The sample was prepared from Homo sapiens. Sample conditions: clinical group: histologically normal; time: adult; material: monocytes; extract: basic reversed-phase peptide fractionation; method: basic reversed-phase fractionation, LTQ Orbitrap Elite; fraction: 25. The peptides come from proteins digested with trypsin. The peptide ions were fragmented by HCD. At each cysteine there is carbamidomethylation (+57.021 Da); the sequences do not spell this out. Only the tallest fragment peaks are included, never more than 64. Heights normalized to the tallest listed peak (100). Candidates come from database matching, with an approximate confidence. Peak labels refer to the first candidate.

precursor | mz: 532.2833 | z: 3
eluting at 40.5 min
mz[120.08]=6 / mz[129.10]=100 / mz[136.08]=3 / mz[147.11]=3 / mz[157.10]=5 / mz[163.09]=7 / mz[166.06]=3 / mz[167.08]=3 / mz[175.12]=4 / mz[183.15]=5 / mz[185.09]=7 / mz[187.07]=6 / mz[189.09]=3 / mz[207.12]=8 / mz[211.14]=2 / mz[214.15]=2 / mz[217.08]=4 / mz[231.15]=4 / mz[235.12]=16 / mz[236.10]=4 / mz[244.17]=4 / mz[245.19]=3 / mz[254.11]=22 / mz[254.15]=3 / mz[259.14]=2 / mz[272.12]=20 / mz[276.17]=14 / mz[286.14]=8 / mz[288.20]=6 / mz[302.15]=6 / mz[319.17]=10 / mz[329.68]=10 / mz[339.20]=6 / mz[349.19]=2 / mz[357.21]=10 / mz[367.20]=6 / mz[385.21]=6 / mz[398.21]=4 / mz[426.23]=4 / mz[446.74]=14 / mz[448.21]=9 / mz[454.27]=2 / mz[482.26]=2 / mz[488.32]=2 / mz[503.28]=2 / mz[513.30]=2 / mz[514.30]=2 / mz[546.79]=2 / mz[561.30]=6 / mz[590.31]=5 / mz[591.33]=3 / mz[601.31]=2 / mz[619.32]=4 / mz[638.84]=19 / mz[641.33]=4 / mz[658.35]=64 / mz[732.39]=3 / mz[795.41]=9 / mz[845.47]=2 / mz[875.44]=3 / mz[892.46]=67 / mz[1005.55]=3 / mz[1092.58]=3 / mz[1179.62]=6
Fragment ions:
175.12  y1
448.21  y4
561.30  y5
658.35  y6
329.68  y6++
795.41  y7
398.21  y7++
892.46  y8
446.74  y8++
1005.55  y9
503.28  y9++
1092.58  y10
546.79  y10++
1179.62  y11
590.31  y11++
426.23  y12+++
319.17  b2
638.84  b11++
641.33  y6-NH3
875.44  y8-NH3
302.15  b2-NH3
163.09  a1
157.10  internal-PS-CO
167.08  internal-PS-H2O
183.15  internal-LP-CO
185.09  internal-PS
187.07  internal-EG
207.12  internal-PH-CO
211.14  internal-LP
235.12  internal-PH
254.11  internal-PSS-H2O
272.12  internal-PSS
385.21  internal-PSSL
482.26  internal-PSSLP
619.32  internal-PSSLPH
120.08  F immonium
Likeliest peptide: (carb)-FKPSSLPHPLEGSR (confidence 99%)
PTMs: carbamylation on the N-terminus
Formula: C71H111N21O21
Explained intensity: 65%
Backbone bonds with an ion: 11 of 13
Source protein: Opioid growth factor receptor (OGFR, Q9NZT2)
Taxon: Homo sapiens
Order taken from the database: F1-K2, G12-S13